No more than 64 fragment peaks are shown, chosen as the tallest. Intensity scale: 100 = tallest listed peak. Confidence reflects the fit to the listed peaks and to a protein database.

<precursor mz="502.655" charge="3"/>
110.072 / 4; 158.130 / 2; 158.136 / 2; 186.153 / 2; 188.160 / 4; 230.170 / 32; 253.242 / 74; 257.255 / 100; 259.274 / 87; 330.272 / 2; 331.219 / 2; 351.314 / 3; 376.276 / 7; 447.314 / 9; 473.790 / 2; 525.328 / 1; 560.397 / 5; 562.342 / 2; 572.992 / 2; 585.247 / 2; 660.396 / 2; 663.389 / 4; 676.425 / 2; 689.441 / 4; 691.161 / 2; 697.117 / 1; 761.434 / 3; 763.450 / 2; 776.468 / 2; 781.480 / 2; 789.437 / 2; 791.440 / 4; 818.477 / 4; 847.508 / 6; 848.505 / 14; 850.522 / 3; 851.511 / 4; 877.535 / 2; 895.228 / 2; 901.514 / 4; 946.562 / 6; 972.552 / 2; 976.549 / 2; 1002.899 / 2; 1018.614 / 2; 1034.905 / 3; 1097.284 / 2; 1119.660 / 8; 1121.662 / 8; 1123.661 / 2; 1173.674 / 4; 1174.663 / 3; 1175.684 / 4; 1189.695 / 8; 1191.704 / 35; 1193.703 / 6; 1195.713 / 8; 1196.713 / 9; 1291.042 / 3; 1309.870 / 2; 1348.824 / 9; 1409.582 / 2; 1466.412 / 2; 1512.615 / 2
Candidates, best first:
  (tmt)-TK(tmt)EEIAK(tmt) (prob. 0.90)
Modifications: a TMT 6/10/11-plex tag on the N-terminus, a TMT 6/10/11-plex tag on K2 and a TMT 6/10/11-plex tag on K7
Formula: C59[13C]12H123N12[15N]3O19
Backbone bonds with an ion: 6 of 6
Identified fragments:
230.170: cleaved tag
447.314: y2
376.276: y1
946.562: b4
560.397: y3
818.477: y5
689.441: y4
331.219: b1

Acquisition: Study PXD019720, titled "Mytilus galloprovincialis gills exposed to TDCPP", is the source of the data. The biological material was derived from Mytilus galloprovincialis. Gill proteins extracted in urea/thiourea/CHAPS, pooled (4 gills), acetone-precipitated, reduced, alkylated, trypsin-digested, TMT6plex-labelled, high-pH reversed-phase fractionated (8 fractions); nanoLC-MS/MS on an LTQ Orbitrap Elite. Conditions of this sample: run type: fraction series; material: gills; mixed conditions: control, solvent control (acetone) and TDCPP 10 µg/L at 7 and 28 days; extract: high pH reversed-phase peptide fraction; fraction: fraction 5. Protease used: trypsin. Run on LTQ Orbitrap Elite.